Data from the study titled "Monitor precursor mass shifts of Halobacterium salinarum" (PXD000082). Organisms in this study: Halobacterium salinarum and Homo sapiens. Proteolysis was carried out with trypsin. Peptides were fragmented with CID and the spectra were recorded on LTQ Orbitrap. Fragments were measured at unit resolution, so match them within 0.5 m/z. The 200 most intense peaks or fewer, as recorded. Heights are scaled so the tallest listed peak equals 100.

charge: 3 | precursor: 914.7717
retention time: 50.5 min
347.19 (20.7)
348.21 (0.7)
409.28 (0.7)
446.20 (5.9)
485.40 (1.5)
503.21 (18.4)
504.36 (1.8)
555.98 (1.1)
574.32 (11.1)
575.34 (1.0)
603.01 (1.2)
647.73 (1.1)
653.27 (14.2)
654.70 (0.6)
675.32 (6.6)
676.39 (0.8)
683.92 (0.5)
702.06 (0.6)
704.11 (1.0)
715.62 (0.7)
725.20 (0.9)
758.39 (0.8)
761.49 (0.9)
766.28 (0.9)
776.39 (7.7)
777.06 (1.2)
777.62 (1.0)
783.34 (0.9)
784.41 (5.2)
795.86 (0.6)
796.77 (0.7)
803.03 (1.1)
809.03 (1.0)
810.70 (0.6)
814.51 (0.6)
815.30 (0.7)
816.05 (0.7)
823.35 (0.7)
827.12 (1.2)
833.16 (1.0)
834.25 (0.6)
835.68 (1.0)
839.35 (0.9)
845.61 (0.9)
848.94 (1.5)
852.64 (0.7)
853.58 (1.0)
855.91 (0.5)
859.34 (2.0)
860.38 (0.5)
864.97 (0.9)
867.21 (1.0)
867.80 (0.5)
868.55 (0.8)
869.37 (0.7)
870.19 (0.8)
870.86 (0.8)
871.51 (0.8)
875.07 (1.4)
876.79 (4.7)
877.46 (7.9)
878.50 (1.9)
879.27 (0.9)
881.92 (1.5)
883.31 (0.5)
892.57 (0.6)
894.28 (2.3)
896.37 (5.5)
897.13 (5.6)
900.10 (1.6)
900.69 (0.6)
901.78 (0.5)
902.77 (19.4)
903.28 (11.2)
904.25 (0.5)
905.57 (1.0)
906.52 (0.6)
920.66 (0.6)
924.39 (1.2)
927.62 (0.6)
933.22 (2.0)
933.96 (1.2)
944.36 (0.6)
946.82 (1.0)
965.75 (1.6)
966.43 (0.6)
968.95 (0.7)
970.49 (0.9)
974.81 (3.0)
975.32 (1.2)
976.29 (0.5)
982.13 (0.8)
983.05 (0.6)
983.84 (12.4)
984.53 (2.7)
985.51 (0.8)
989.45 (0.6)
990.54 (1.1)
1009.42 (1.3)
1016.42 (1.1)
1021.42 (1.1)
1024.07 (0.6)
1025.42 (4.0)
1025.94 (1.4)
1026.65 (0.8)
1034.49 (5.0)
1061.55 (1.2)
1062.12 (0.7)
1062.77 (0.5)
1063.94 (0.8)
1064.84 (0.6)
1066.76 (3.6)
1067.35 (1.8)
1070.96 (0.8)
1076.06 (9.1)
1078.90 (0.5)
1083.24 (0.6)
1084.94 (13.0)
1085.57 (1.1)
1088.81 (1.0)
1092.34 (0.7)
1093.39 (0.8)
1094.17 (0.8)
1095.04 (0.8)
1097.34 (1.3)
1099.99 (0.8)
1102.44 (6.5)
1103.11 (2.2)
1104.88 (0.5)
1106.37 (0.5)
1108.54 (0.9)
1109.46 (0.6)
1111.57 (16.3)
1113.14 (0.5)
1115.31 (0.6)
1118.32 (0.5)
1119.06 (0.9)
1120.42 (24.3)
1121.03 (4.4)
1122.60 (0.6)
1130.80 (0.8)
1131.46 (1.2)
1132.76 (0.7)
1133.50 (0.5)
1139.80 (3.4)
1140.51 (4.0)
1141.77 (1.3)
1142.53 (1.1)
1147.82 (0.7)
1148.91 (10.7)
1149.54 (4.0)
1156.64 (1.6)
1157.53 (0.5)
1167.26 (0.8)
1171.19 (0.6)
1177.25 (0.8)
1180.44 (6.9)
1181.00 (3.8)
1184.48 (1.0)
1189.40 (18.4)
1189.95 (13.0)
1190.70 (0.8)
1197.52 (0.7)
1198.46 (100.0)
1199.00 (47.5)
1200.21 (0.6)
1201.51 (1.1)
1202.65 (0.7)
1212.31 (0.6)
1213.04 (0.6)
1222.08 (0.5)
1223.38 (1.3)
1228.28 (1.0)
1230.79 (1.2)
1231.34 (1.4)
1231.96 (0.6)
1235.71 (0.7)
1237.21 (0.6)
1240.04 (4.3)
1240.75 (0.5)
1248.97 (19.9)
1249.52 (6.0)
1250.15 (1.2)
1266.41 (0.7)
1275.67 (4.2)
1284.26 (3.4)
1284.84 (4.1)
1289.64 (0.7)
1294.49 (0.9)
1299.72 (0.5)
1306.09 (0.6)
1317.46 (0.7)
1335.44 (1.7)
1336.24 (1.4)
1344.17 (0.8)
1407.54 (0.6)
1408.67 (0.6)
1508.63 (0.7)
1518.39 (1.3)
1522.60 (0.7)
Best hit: SDDAVDVHAVVDAIDDDLTTTAGVTAR, 99%
Mods: none
Formula: C113H184N32O47
Intensity explained: 52%
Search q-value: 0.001
Source protein: S1 motif domain-containing protein (VNG_1511C, Q9HPR2)
Organism: Halobacterium salinarum
Measured neutral mass: 2741.293 Da
Annotation:
347.19 → y_3
446.20 → y_4
503.21 → y_5
504.36 → y_5 13C
574.32 → y_6
575.34 → y_6 13C
675.32 → y_7
676.39 → y_7 13C
776.39 → y_8
876.79 → b_17++
877.46 → y_9
878.50 → y_9 13C
983.84 → b_19++
1025.42 → b_20-H2O++
1034.49 → b_20++
1076.06 → b_21-H2O++
1084.94 → b_21++
1111.57 → b_22-H2O++
1120.42 → b_22++
1148.91 → b_23++
1189.40 → b_24-H2O++
1198.46 → b_24++
1240.04 → b_25-H2O++
1248.97 → b_25++
1275.67 → b_26-H2O++
1284.84 → b_26++